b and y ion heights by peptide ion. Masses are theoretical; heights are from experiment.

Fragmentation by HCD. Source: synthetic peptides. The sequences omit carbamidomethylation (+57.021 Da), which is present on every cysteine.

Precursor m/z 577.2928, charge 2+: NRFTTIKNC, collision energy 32
[
179.048:33.01 y1
271.151:9.00 b2
293.091:68.02 y2
421.186:29.00 y3
488.272:49.00 b8^2
620.315:35.01 b5
733.399:81.98 b6
861.494:100.00 b7
883.434:6.00 y7
975.537:12.00 b8
]

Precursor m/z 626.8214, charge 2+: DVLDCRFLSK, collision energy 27
[
147.113:26.00 y1
215.103:71.00 b2
234.145:60.01 y2
328.187:11.00 b3
347.229:7.00 y3
380.176:1.00 b6^2
405.718:36.01 y6^2
443.214:12.00 b4
453.711:3.00 b7^2
463.232:14.00 y7^2
494.297:5.00 y4
510.253:2.00 b8^2
519.774:100.00 y8^2
553.769:3.00 b9^2
569.308:70.02 y9^2
650.398:5.00 y5
759.345:6.00 b6
810.429:36.01 y6
906.414:10.00 b7
925.456:40.99 y7
1019.498:37.01 b8
1038.540:37.99 y8
1106.530:18.99 b9
]

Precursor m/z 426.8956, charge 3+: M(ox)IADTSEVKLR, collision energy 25
[
175.119:3.00 y1
208.653:1.00 y3^2
258.187:13.00 y4^2
261.127:7.00 b2
288.203:6.00 y2
322.708:1.00 y5^2
332.164:3.00 b3
366.224:8.00 y6^2
416.298:12.00 y3
416.748:27.00 y7^2
474.261:22.00 y8^2
509.780:100.00 y9^2
515.366:10.00 y4
566.322:12.00 y10^2
644.409:5.00 y5
731.441:5.00 y6
832.489:3.00 y7
947.516:1.00 y8
]